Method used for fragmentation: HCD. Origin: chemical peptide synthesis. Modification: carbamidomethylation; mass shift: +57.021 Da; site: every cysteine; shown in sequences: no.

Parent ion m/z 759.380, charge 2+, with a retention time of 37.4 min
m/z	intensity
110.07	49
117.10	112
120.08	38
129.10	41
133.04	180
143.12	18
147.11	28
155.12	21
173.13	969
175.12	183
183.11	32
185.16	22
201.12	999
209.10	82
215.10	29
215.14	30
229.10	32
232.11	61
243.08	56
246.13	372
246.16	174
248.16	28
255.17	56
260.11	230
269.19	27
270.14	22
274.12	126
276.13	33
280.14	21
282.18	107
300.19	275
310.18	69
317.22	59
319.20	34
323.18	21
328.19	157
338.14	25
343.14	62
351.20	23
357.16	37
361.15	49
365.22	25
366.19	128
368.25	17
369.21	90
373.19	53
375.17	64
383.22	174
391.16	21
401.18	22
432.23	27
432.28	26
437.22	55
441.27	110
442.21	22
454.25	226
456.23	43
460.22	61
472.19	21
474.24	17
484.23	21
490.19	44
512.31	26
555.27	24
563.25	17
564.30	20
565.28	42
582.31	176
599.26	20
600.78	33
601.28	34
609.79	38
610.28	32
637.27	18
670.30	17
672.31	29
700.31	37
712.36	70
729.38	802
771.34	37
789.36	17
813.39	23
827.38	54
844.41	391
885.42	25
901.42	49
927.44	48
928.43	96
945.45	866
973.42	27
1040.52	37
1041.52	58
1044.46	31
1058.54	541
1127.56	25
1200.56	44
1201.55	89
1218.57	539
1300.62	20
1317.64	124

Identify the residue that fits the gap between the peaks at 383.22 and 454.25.
It works out to 71.03, which fits alanine (A) (residue mass 71.04).

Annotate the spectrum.
110.07 H immonium
120.08 F immonium
133.04 C(cam) immonium
173.13 a2
175.12 y1
183.11 b2-18
201.12 b2
209.10 AH internal
215.14 LT internal
232.11 VC-28 internal
246.13 CL-28 internal
246.16 y2
260.11 VC internal
274.12 CL internal
276.13 FQ internal
280.14 AHA internal
282.18 b3-18
300.19 b3
357.16 CLT-18 internal
366.19 y3-17
373.19 LVC internal
375.17 CLT internal
383.22 y3
391.16 DFQ internal
432.23 a4
437.22 y4-17
442.21 b4-18
454.25 y4
460.22 b4
474.24 VCLT internal
484.23 FQAH internal
565.28 y5-17
582.31 y5
600.78 y10-18^2+
601.28 y10-18^2+ isotope
609.79 y10^2+
712.36 y6-17
729.38 y6
827.38 y7-17
844.41 y7
927.44 y8-18
928.43 y8-17
945.45 y8
1040.52 y9-18
1041.52 y9-17
1058.54 y9
1200.56 y10-18
1201.55 y10-17
1218.57 y10
1300.62 y11-17
1317.64 y11

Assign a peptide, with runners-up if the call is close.
SLVCLTDFQAHAR
P(correct): 99%

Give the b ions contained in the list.
b2, b3 and b4.

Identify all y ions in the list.
y1, y2, y3, y4, y5, y6, y7, y8, y9, y10 and y11.

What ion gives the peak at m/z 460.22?
Assignment for m/z 460.22: b4, i.e. the first 4 residues (SLVC), charge 1+.